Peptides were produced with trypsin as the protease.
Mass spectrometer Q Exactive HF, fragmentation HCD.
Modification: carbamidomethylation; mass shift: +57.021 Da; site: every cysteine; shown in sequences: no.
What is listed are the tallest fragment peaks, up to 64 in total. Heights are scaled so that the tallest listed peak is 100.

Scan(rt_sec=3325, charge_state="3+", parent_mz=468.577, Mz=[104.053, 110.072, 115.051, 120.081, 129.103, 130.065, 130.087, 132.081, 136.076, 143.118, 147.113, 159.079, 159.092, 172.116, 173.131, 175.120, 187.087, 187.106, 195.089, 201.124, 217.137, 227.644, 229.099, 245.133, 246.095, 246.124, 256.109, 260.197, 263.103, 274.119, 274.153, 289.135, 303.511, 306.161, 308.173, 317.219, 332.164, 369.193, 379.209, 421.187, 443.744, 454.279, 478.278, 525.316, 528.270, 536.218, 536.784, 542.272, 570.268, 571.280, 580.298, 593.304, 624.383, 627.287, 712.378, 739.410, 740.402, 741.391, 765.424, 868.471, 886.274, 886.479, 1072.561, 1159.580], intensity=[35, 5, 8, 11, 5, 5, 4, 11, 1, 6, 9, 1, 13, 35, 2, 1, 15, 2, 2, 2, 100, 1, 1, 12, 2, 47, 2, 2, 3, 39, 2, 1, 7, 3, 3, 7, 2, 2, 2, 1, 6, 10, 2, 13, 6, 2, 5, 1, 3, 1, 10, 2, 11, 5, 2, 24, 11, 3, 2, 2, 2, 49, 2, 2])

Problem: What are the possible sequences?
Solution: MISWFDVAHGIK - firm, 99%

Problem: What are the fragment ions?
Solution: {"a2": 217.14, "y8": 886.48, "internal SW-CO": 246.12, "internal SW": 274.12, "M immonium": 104.05, "y7": 739.41, "W immonium": 159.09, "y5": 525.32, "b2": 245.13, "y6": 624.38, "F immonium": 120.08, "y4": 454.28, "y10^2+": 580.30, "y1": 147.11, "y3": 317.22, "y9-NH3^2+": 528.27, "y8^2+": 443.74, "y9^2+": 536.78, "y1-H2O": 129.10, "H immonium": 110.07, "y1-NH3": 130.09, "internal FD": 263.10, "internal VAH": 308.17, "internal IS": 201.12, "internal SWFD": 536.22, "y8-H2O": 868.47, "b3": 332.16, "internal SW-H2O": 256.11, "internal AHGI": 379.21, "y2": 260.20, "y9": 1072.56, "internal IS-CO": 173.13, "internal HG": 195.09, "y4^2+": 227.64, "internal SWF": 421.19}